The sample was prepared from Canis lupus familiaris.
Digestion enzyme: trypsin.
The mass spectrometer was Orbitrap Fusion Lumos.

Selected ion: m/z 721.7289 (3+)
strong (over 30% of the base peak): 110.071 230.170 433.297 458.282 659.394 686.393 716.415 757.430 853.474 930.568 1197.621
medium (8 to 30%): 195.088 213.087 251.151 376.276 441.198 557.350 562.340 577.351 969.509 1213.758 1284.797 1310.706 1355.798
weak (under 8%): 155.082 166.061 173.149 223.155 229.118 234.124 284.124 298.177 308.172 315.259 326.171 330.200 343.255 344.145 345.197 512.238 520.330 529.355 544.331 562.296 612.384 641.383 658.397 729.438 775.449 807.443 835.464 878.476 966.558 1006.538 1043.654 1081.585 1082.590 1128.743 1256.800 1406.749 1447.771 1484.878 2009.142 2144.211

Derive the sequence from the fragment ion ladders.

With a charge of 3+, the precursor at m/z 721.7289 amounts to 2162.165 Da as a neutral molecule.

The y series goes from the C-terminus, and its starting value is water plus a proton (19.018):
y1 376.276: +357.258 = K(+229.16)
y2 433.297: +57.021 = G
y3 562.340: +129.043 = E
y4 659.394: +97.054 = P
y5 716.415: +57.021 = G
y6 853.474: +137.059 = H
y7 966.558: +113.084 = L/I
y8 1081.585: +115.027 = D
y 1406.749: +325.164 = an unresolved gap
Whole peptide (MH+) minus the last y ion: 756.42 = an unresolved gap

Here is the b series, read from the N-terminus and starting from a proton (1.007):
b1 343.255: +342.248 = L/I with the terminal +229.16
b2 458.282: +115.027 = D
b3 557.350: +99.068 = V
b4 686.393: +129.043 = E
b5 757.430: +71.037 = A
b7 969.509: +212.079 = a gap consistent with D + P
b8 1082.590: +113.081 = L/I
b9 1197.621: +115.031 = D
b10 1310.706: +113.085 = L/I
b11 1447.771: +137.065 = H

The steps fix (tmt)-LDVEA<212.079>LDLHGPEGK(tmt), where a mass stands for residues that they leave open. Any L could be I.

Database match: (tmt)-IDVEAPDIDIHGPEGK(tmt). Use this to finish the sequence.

212.079 Da is PD, whose residues add up to 212.080.
Calculated mass 2162.162 Da; observed 2162.165 Da.

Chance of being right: 0.99
Annotated peaks: imm(H) at 110.071, int. GP at 155.082, int. HG at 195.088, int. PD at 213.087, int. IH-CO at 223.155, int. VE at 229.118, intact tag at 230.170, int. IH at 251.151, int. APD at 284.124, int. IHG at 308.172, a1 at 315.259, int. PDI at 326.171, y4++ at 330.200, b1 at 343.255, int. DVE at 344.145, y1 at 376.276, y2 at 433.297, int. PDID at 441.198, b2 at 458.282, a3 at 529.355, y3-H2O at 544.331, b3 at 557.350, y3 at 562.340, y4-H2O at 641.383, a4 at 658.397, y4 at 659.394, b4 at 686.393, y5 at 716.415, a5 at 729.438, b5 at 757.430, y6-H2O at 835.464, y6 at 853.474, y7 at 966.558, b7 at 969.509, y8 at 1081.585, b8 at 1082.590, b9 at 1197.621, b10 at 1310.706, y11 at 1406.749, b11 at 1447.771